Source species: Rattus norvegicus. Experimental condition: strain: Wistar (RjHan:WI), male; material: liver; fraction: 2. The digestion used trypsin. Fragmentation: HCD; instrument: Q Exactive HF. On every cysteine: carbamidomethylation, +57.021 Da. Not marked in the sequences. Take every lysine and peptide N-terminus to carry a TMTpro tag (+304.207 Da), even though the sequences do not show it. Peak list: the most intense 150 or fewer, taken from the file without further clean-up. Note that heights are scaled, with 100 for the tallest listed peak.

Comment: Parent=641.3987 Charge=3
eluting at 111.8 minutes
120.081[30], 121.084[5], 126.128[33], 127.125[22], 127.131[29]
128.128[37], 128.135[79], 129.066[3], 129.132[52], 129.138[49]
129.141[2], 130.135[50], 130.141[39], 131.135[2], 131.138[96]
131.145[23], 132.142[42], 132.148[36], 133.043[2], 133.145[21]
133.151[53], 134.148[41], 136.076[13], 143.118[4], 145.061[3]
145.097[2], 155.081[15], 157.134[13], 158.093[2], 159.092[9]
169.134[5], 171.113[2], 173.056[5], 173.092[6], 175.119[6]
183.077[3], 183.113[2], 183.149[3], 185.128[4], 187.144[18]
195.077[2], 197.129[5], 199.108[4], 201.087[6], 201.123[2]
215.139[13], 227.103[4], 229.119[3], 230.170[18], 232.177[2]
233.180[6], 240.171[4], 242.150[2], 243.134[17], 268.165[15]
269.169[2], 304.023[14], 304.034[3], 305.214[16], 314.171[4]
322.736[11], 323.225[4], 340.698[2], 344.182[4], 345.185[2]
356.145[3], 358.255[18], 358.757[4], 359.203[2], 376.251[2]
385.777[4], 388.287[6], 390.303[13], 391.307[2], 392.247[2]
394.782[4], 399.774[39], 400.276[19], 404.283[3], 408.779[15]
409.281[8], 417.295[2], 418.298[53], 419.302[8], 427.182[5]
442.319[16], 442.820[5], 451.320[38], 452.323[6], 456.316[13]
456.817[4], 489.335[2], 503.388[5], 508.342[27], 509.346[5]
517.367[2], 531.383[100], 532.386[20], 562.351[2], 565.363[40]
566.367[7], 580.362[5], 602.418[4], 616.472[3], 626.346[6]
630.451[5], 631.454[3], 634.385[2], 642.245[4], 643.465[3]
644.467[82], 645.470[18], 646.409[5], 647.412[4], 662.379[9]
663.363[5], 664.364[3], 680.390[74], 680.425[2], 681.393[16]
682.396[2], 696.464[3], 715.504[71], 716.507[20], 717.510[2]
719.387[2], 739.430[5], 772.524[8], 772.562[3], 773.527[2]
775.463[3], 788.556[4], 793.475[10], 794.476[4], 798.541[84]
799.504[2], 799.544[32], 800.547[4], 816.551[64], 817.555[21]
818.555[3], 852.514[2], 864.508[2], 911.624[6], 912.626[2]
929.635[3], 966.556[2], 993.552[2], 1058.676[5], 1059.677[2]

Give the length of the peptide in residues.
Peptide length = 13 residues.

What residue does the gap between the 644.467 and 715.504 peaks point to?
Measured gap 71.037 versus residue mass 71.037: a match to alanine (A).

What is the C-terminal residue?
Lysine (K)

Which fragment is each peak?
451.32 y1
508.34 y2
565.36 y3
680.39 y4
340.70 y4++
793.48 y5
864.51 y6
993.55 y7
418.30 b1
531.38 b2
644.47 b3
715.50 b4
816.55 b5
929.64 b6
1058.68 b7
662.38 y4-H2O
663.36 y4-NH3
798.54 b5-H2O
911.62 b6-H2O
390.30 a1
503.39 a2
616.47 a3
788.56 a5
145.06 internal N(+0.98)G-CO
145.10 internal AT-CO
155.08 internal AT-H2O
157.13 internal LA-CO
173.06 internal N(+0.98)G
173.09 internal AT
183.08 internal EA-H2O
185.13 internal LA
187.14 internal TI-CO
197.13 internal TI-H2O
201.09 internal EA
201.12 internal IN(+0.98)-CO
215.14 internal TI
229.12 internal IN(+0.98)
243.13 internal IE
314.17 internal IEA
344.18 internal TIE
305.21 tag ion
126.13 reporter
127.13 reporter
127.13 reporter
128.13 reporter
128.14 reporter
129.13 reporter
129.14 reporter
129.14 reporter
130.14 reporter
130.14 reporter
131.14 reporter
131.14 reporter
131.15 reporter
132.14 reporter
132.15 reporter
133.15 reporter
133.15 reporter
134.15 reporter
345.19 internal TIE 13C
391.31 a1 13C
419.30 b1 13C
452.32 y1 13C
509.35 y2 13C
532.39 b2 13C
566.37 y3 13C
645.47 b3 13C
664.36 y4-NH3 13C
681.39 y4 13C
682.40 y4 13C2
716.51 b4 13C
717.51 b4 13C2
794.48 y5 13C
799.54 b5-H2O 13C
800.55 b5-H2O 13C2
817.56 b5 13C
818.56 b5 13C2
912.63 b6-H2O 13C
1059.68 b7 13C

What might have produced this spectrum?
LLLATIEAIN(+0.98)GGK (prob. 99%)

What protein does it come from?
Aldehyde dehydrogenase 1A1 (Aldh1a1, P51647), residues 101 to 113.

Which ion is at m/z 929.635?
The peak at m/z 929.635 belongs to b6, i.e. the first 6 residues (LLLATI), charge 1+.

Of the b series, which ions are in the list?
b1, b2, b3, b4, b5, b6 and b7.